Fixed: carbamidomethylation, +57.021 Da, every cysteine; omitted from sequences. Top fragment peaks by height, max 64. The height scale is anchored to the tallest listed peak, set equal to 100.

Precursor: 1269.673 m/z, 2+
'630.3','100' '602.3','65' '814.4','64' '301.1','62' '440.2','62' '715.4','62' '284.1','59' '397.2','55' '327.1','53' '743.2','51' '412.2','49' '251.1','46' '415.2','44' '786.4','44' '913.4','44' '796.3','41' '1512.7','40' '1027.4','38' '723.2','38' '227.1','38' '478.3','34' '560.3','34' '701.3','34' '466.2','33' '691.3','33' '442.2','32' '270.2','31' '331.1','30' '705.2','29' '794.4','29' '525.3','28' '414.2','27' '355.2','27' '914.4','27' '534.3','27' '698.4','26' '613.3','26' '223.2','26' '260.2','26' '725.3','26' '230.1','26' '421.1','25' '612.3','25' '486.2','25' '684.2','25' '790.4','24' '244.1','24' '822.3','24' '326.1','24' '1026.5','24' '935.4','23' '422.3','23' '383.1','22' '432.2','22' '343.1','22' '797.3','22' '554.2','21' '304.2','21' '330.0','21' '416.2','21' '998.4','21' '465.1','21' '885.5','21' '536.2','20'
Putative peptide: SKNYHIAVLPGDGIGPEVMTQALK
P(correct): 90%
Elemental formula: C113H184N30O34S
Theoretical neutral mass: 2537.3312 Da
Cleavages seen: 11 of 23
Taxon: Escherichia coli
Fragment assignments:
'630.3','100' [b(5)] '602.3','65' [a(5)] '814.4','64' [b(7)] '301.1','62' [unassigned] '440.2','62' [unassigned] '715.4','62' [a(6)] '284.1','59' [unassigned] '397.2','55' [unassigned] '327.1','53' [unassigned] '743.2','51' [b(6)] '412.2','49' [unassigned] '251.1','46' [unassigned] '415.2','44' [unassigned] '786.4','44' [a(7)] '913.4','44' [b(8)] '796.3','41' [b(7)-H2O] '1512.7','40' [y(15)] '1027.4','38' [unassigned] '723.2','38' [unassigned] '227.1','38' [unassigned] '478.3','34' [unassigned] '560.3','34' [y(5)] '701.3','34' [unassigned] '466.2','33' [unassigned] '691.3','33' [y(6)] '442.2','32' [unassigned] '270.2','31' [unassigned] '331.1','30' [y(3)] '705.2','29' [unassigned] '794.4','29' [unassigned] '525.3','28' [unassigned] '414.2','27' [unassigned] '355.2','27' [unassigned] '914.4','27' [b(8) M+1] '534.3','27' [unassigned] '698.4','26' [unassigned] '613.3','26' [b(5)-NH3] '223.2','26' [unassigned] '260.2','26' [y(2)] '725.3','26' [b(6)-H2O] '230.1','26' [unassigned] '421.1','25' [unassigned] '612.3','25' [b(5)-H2O] '486.2','25' [unassigned] '684.2','25' [unassigned] '790.4','24' [y(7)] '244.1','24' [unassigned] '822.3','24' [unassigned] '326.1','24' [unassigned] '1026.5','24' [b(9)] '935.4','23' [unassigned] '422.3','23' [unassigned] '383.1','22' [unassigned] '432.2','22' [unassigned] '343.1','22' [unassigned] '797.3','22' [unassigned] '554.2','21' [unassigned] '304.2','21' [unassigned] '330.0','21' [b(3)] '416.2','21' [unassigned] '998.4','21' [y(9)-H2O or a(9)] '465.1','21' [a(4)] '885.5','21' [a(8)] '536.2','20' [unassigned]

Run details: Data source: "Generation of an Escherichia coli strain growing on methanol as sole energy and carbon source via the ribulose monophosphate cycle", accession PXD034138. The biological source of the sample is Escherichia coli. The study compares the proteome of an ancestral methanol-dependent Escherichia coli strain (BW25113 ΔfrmA ΔtpiA expressing mdh, hps and phi) grown on methanol plus pyruvate with that of an evolved synthetic methylotroph grown on methanol alone. Five biological replicate cultures per strain were harvested at mid-exponential phase and analysed by label-free proteomics. Sample details: material: cells. Proteolytic enzyme: trypsin. The mass spectrometer was Orbitrap Fusion Lumos. Fragment masses are of low resolution, good to about 0.5 m/z.